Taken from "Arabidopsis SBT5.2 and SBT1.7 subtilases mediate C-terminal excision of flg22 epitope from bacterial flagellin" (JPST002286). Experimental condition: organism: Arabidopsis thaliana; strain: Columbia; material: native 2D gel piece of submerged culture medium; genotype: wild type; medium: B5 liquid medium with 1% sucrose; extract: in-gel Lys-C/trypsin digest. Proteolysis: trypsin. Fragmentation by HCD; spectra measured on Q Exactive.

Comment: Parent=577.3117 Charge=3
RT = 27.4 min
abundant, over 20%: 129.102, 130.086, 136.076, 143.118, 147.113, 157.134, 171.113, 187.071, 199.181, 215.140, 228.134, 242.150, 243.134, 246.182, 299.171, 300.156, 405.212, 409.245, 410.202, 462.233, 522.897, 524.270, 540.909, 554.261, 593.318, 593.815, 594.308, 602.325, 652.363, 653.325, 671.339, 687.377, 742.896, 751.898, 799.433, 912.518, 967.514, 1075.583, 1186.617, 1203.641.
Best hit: GGLEGIQYIKFDYVK - 0.99
Modifications: none | Formula: C82H124N18O23 | Calculated mass: 1728.9087 Da | Bond coverage: 11 of 14 | Measured neutral mass: 1728.913 Da
Explained peaks: y1-H2O+ 129.102, y1-NH3+ 130.086, immonium Y 136.076, internal GL-CO 143.118, y1+ 147.113, internal GL 171.113, internal EG 187.071, internal LE-CO 215.140, b3+ 228.134, internal IQ 242.150, internal LE 243.134, y2+ 246.182, internal GIQ 299.171, internal GLE 300.156, internal IQY 405.212, y3+ 409.245, internal GIQY 462.233, y4+ 524.270, internal KFDY 554.261, y9-H2O++ 593.318, y9-NH3++ 593.815, y9++ 602.325, y5-H2O+ 653.325, y5+ 671.339, y11++ 687.377, y12-H2O++ 742.896, y12++ 751.898, y6+ 799.433, y7+ 912.518, y8+ 1075.583, y9-NH3+ 1186.617, y9+ 1203.641